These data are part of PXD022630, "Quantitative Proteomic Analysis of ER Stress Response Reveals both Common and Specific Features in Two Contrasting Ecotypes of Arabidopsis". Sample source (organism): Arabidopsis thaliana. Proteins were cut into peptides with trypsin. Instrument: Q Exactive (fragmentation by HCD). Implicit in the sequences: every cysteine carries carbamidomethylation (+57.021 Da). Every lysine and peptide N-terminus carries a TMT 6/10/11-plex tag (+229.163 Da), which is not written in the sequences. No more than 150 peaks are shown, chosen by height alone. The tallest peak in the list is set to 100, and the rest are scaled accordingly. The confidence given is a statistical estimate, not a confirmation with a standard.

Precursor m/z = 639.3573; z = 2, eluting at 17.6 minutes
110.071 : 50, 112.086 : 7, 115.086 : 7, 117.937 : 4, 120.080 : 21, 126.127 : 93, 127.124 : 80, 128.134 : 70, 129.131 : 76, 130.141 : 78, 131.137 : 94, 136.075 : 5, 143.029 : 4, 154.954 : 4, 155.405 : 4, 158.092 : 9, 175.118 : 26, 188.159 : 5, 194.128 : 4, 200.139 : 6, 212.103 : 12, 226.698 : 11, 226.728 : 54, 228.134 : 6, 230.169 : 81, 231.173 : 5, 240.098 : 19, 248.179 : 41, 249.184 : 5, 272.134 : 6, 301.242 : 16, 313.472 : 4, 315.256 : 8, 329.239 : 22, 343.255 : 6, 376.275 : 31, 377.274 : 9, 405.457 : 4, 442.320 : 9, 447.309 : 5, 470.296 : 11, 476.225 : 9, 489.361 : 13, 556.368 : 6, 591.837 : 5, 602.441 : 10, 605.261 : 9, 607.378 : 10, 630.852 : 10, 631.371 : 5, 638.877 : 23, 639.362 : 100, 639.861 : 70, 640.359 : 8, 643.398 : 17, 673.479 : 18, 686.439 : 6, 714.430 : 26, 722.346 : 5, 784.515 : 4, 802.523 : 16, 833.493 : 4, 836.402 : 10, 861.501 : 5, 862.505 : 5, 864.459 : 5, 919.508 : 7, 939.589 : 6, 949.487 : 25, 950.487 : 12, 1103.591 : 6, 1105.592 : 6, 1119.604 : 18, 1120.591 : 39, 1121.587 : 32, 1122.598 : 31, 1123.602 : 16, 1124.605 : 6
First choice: VLNSAFQNR
ID confidence: very strong, 99%
Not ruled out: none in contention
Elemental formula: C53[13C]4H93N16[15N]O16 | Calculated mass: 1276.7091 Da | Error: -7.1 ppm | Cleavages seen: 7 of 8 | Precursor neutral mass: 1276.700 Da
Fragment ions:
ion	m/z
imm. R-NH3	112.086
imm. F	120.080
reporter	126.127
reporter	127.124
reporter	128.134
reporter	129.131
reporter	130.141
reporter	131.137
y_1-NH3	158.092
y_1	175.118
intact tag	230.169
intact tag+i	231.173
y_2-NH3	272.134
a_1	301.242
b_1	329.239
b_2	442.320
b_3	556.368
precursor-NH3^2	630.852
precursor^2	639.362
precursor^2+i	639.861
precursor^2+2i	640.359
b_4	643.398
a_5	686.439
b_5	714.430
y_6	722.346
y_7	836.402
b_6	861.501
b_6+i	862.505
y_8	949.487
y_8+i	950.487
b_8	1103.591